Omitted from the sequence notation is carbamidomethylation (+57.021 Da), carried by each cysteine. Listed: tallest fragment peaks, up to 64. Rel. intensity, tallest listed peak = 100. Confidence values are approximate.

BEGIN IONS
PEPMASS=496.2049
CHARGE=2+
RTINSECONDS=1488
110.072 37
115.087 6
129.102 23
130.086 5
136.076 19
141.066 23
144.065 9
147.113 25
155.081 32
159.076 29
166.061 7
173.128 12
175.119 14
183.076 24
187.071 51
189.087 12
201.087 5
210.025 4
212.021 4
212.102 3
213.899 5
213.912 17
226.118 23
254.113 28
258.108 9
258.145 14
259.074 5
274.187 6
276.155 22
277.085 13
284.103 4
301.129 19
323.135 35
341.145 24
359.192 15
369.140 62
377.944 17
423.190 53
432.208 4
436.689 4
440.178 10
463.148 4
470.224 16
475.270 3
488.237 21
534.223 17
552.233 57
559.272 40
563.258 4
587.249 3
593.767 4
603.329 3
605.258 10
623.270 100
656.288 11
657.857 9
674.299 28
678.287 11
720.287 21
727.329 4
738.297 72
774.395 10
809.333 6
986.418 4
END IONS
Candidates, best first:
1) [Gln->pyro-Glu]-QAADAEM[Oxidation]EK [0.99]
Mods: cyclisation to pyroglutamate on the N-terminus and oxidation on M7
Molecular formula: C39H62N10O18S
Theoretical neutral mass: 990.3964 Da
Mass error: -1.2 ppm
Share of listed intensity explained: 71%
Bond coverage: 7 of 8
Protein: Plectin (Plec, Q9QXS1)
Position in protein: 2306-2314
Organism: Mus musculus
Precursor neutral mass: 990.395 Da
Order taken from the database: Q1-A2
Peak identities:
129.102  y1-H2O
130.086  y1-NH3
147.113  y1
155.081  a2
159.076  internal AD-CO
183.076  b2
187.071  internal AD
201.087  internal AE
226.118  a3
254.113  b3
258.108  internal AAD
258.145  y2-H2O
259.074  internal EM[Oxidation]-H2O
276.155  y2
277.085  internal EM[Oxidation]
341.145  a4
359.192  y3-CH4SO
369.140  b4
423.190  y3
440.178  b5
463.148  internal DAEM[Oxidation]
488.237  y4-CH4SO
534.223  y4-H2O
552.233  y4
559.272  y5-CH4SO
605.258  y5-H2O
623.270  y5
674.299  y6-CH4SO
720.287  y6-H2O
738.297  y6
809.333  y7

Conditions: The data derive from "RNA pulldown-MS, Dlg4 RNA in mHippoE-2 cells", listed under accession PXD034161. Sample species: Mus musculus. The sample: strain: mHippoE-2; material: hippocampal cell line lysate; extract: RNA pulldown, streptavidin-agarose, biotin elution. Digestion protease: trypsin. Which instrument? Q Exactive HF.